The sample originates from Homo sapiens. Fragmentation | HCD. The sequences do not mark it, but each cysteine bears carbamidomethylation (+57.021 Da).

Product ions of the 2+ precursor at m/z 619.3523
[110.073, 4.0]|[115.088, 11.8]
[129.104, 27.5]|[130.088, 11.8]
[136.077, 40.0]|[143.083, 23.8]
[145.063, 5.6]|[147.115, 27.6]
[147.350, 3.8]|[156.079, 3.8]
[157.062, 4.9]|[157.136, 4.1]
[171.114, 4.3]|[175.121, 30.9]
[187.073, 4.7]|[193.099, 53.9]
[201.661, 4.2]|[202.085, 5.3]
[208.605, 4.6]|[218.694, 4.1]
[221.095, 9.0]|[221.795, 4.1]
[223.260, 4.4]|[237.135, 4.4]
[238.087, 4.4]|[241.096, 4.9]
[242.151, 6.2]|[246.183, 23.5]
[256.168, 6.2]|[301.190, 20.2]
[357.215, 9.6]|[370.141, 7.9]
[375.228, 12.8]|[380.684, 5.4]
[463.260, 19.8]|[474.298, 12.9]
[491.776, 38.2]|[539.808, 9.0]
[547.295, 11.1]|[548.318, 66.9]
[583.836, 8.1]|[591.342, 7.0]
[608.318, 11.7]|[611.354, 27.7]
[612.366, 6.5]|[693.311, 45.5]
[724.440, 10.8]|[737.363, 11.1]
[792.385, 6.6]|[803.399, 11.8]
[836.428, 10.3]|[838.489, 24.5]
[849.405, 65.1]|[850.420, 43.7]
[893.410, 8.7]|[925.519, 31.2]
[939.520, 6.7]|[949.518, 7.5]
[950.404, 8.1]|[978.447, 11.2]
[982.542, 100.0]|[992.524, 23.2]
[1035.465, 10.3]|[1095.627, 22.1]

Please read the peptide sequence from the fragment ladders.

A precursor at m/z 619.3523 with charge 2+ means a neutral mass of 1236.690 Da.

y series, C-terminal residue first, counted from water plus a proton (19.018):
y1 147.115: +128.097 = K
y2 246.183: +99.068 = V
y3 375.228: +129.045 = E
y4 474.298: +99.070 = V
y5 611.354: +137.056 = H
y6 724.440: +113.086 = L/I
y7 838.489: +114.049 = N
y8 925.519: +87.030 = S
y9 982.542: +57.023 = G
y10 1095.627: +113.085 = L/I
Beyond the last y ion, up to the whole peptide (MH+): 142.07 = a gap consistent with A + A

b ions in order from the N-terminus, measured from a proton (1.007):
b2 143.083: +142.076 = a gap consistent with A + A
b3 256.168: +113.085 = L/I
b(n) 992.524: +736.356 = a gap of unknown composition
MH+ - H2O - last b ion: 227.16 = a gap consistent with K + V

From these steps alone: [142.076]LGSNLHVEVK. Each L may be isoleucine.

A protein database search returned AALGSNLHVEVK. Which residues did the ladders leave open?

AA weighs 142.074, for the gap of 142.076.
Calculated mass 1236.683 Da; observed 1236.690 Da.

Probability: 99%
What each peak is:
147.115 y1
246.183 y2
375.228 y3
474.298 y4
611.354 y5
724.440 y6
838.489 y7
925.519 y8
463.260 y8^2
982.542 y9
491.776 y9^2
1095.627 y10
548.318 y10^2
583.836 y11^2
143.083 b2
256.168 b3
992.524 b10
129.104 y1-H2O
130.088 y1-NH3
357.215 y3-H2O
539.808 y10-NH3^2
115.088 a2
145.063 internal GS
171.114 internal LG
202.085 internal SN
237.135 internal HV
242.151 internal ALG
110.073 imm H